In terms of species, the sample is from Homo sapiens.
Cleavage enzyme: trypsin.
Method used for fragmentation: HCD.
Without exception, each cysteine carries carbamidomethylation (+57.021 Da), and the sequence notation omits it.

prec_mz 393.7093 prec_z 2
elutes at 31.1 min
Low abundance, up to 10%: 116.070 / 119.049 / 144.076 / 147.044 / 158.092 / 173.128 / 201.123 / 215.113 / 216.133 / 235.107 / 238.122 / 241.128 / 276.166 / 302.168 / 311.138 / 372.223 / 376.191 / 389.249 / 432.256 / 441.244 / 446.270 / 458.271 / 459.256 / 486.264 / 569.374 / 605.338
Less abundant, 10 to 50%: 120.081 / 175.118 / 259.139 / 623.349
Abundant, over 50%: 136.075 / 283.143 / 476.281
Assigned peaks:
ion	m/z
y1 +R	175.118
y2 +T	276.166
y3 +I	389.249
y4 +S	476.281
y5 +F	623.349
b2 +YF	311.138
y1-NH3	158.092
y2-NH3	259.139
y3-NH3	372.223
y4-H2O	458.271
y4-NH3	459.256
y5-H2O	605.338
a2	283.143
internal SI-CO	173.128
internal SI	201.123
internal FS	235.107
internal SIT	302.168
Imm-F	120.081
Imm-Y	136.075
Candidate: YFSITR - 99%
Mods: none; Monoisotopic mass: 785.4072 Da; Error: -4.0 ppm; Share of listed intensity explained: 92%; Backbone bonds with an ion: 5 of 5